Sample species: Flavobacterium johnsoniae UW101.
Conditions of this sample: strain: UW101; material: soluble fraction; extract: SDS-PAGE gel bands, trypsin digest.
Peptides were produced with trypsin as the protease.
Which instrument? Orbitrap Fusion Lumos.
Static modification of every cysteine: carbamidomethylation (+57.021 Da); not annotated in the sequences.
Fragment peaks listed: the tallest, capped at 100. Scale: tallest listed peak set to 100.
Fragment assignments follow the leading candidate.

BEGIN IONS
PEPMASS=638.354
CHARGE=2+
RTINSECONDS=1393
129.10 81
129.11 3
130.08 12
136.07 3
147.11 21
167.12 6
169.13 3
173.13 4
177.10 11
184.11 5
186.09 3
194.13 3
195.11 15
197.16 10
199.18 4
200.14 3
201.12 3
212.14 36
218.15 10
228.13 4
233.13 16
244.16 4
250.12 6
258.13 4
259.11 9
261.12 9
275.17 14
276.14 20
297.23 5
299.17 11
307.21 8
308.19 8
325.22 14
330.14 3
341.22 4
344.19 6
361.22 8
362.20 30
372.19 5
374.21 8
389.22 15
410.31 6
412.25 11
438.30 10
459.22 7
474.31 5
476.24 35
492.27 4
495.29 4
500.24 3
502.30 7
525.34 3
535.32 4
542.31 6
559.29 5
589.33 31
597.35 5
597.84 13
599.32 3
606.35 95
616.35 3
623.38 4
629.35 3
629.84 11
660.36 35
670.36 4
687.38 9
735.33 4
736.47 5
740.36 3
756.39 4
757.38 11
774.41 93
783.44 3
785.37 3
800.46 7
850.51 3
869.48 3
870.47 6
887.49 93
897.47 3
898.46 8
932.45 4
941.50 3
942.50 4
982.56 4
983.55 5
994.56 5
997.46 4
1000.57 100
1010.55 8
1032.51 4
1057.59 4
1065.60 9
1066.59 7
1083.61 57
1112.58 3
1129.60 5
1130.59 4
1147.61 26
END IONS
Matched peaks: y1+ (147.11); y2+ (218.15); y3+ (275.17); y4+ (362.20); y5+ (476.24); y6+ (589.33); y7+ (660.36); y8+ (774.41); y9+ (887.49); y10+ (1000.57); y11+ (1147.61); b2+ (276.14); b3+ (389.22); b4+ (502.30); b5+ (616.35); b6+ (687.38); b6++ (344.19); b7+ (800.46); b11+ (1129.60); y1-H2O+ (129.10); y1-NH3+ (130.08); y2-H2O+ (200.14); y2-NH3+ (201.12); y5-NH3+ (459.22); y8-H2O+ (756.39); y8-NH3+ (757.38); y9-H2O+ (869.48); y9-NH3+ (870.47); y10-H2O+ (982.56); y10-NH3+ (983.55); y11-CH4SO+ (1083.61); y11-NH3+ (1130.59); b2-CH4SO+ (212.14); b2-H2O+ (258.13); b2-NH3+ (259.11); b3-CH4SO+ (325.22); b3-NH3+ (372.19); b4-CH4SO+ (438.30); b5-NH3+ (599.32); b6-CH4SO+ (623.38); b6-NH3+ (670.36); b7-CH4SO+ (736.47); b7-NH3+ (783.44); b8-CH4SO+ (850.51); b8-NH3+ (897.47); b9-H2O++ (492.27); b10-CH4SO+ (994.56); b11-CH4SO+ (1065.60); a3+ (361.22); a4+ (474.31); prec-CH4SO++ (606.35); prec-H2O++ (629.35); prec-NH3++ (629.84); NA internal (186.09); IN internal (228.13); M[+15.9949]I-CO internal (233.13); M[+15.9949]I internal (261.12); INA internal (299.17); NSGA internal (330.14); IIN internal (341.22); M[+15.9949]II internal (374.21); IINA internal (412.25)
Sequence: KM[+15.9949]IINALNSGAK 99%
Mods: oxidation on M2; Cleavages seen: 11 of 11; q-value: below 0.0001; Taxon: Flavobacterium johnsoniae